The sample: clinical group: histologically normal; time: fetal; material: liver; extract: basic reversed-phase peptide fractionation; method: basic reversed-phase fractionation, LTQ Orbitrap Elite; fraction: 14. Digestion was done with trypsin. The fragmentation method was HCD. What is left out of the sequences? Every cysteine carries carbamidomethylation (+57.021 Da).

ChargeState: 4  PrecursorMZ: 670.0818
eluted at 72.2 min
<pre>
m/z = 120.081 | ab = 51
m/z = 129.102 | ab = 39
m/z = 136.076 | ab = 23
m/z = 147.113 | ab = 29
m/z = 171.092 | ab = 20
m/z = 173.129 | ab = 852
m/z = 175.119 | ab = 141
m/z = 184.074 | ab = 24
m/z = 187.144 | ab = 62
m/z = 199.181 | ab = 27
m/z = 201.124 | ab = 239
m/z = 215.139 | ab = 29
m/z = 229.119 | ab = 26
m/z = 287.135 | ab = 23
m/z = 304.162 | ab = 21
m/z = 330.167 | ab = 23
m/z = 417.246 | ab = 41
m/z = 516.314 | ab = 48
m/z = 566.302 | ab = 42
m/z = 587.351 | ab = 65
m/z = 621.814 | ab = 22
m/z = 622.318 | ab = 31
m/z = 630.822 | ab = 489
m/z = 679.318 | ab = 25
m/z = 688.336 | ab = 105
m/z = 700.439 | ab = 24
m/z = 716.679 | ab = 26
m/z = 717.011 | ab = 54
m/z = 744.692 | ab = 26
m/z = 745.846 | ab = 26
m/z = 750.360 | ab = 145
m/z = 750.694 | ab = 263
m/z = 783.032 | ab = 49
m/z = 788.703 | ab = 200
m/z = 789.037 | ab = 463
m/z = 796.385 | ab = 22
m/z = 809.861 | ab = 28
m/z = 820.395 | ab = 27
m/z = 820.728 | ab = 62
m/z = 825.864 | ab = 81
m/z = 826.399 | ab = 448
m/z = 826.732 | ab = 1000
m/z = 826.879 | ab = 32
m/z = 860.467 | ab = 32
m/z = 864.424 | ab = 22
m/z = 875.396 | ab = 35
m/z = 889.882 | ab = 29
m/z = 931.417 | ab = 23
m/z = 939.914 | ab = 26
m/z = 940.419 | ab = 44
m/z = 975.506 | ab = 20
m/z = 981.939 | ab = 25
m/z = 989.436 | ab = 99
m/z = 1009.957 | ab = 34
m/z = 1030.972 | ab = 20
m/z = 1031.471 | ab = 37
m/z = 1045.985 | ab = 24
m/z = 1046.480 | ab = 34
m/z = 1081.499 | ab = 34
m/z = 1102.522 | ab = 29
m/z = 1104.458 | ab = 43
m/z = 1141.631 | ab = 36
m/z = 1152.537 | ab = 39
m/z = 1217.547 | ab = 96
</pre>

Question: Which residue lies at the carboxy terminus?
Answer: R = arginine.

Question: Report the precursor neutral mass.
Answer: Using (m/z − 1.00728) × 4, the mass is 2676.298 Da.

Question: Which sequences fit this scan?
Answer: SLLDTLREVCDDERDCIAVLER
Confidence: 99%
Next best: none in contention

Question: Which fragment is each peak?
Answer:
y20(3+) 13C	826.732
a2	173.129
y10(2+)	630.822
y19(3+) 13C	789.037
y20(3+)	826.399
y18(3+) 13C	750.694
b2	201.124
y19(3+)	788.703
y18(3+)	750.360
y1	175.119
y11(2+)	688.336
b16(2+)	989.436
y13(2+)	825.864
y5	587.351
internal-TL-CO	187.144
y17(3+) 13C	717.011
y4	516.314
y15(2+) 13C	940.419
y9(2+)	566.302
y3	417.246
y14(2+)	875.396
b18(2+)	1081.499
b17(2+) 13C	1046.480
y7	860.467
y10-H2O(2+) 13C	622.318
internal-TL	215.139
y12(2+)	745.846
y17(3+)	716.679
internal-LD	229.119
y15(2+)	939.914
y6	700.439
b17(2+)	1045.985
y2-NH3	287.135
internal-LDT	330.167
y10-H2O(2+)	621.814
y2	304.162